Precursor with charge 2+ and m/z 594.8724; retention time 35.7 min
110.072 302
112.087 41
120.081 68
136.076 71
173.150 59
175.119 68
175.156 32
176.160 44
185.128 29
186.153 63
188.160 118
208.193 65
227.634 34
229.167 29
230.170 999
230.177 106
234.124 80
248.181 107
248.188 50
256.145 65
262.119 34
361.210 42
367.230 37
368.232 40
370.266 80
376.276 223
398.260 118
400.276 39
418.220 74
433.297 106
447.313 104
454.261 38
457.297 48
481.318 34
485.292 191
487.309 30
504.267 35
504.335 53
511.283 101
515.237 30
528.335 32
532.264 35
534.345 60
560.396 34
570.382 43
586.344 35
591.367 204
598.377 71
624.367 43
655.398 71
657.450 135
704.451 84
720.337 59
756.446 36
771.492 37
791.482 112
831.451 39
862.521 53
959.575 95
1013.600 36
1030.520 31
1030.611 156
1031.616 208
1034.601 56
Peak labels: 376.28 = y1 | 433.30 = y2 | 534.35 = y3 | 591.37 = y4 | 704.45 = y5 | 791.48 = y6 | 862.52 = y7 | 398.26 = b2 | 485.29 = b3 | 598.38 = b4 | 655.40 = b5 | 756.45 = b6 | 370.27 = a2 | 457.30 = a3 | 570.38 = a4 | 230.17 = tag ion
ID: [TMT6plex]-PASLGTGK[TMT6plex]
Estimated probability: 99%
PTMs: a TMT 6/10/11-plex tag on the N-terminus and a TMT 6/10/11-plex tag on K8
Chemical formula: C47[13C]8H95N11[15N]2O15
Monoisotopic mass: 1187.7280 Da
Precursor mass error: +1.9 ppm
Intensity explained: 44%
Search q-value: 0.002
From protein: Specifically androgen-regulated gene protein (SARG, Q9BW04)
Protein positions: 530-537

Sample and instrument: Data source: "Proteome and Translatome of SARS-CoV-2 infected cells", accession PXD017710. The sample was prepared from Homo sapiens. Sample details: run type: fraction series; material: cells; fraction: 6. The protease here was trypsin. MS instrument: Q Exactive HF | fragmentation: HCD.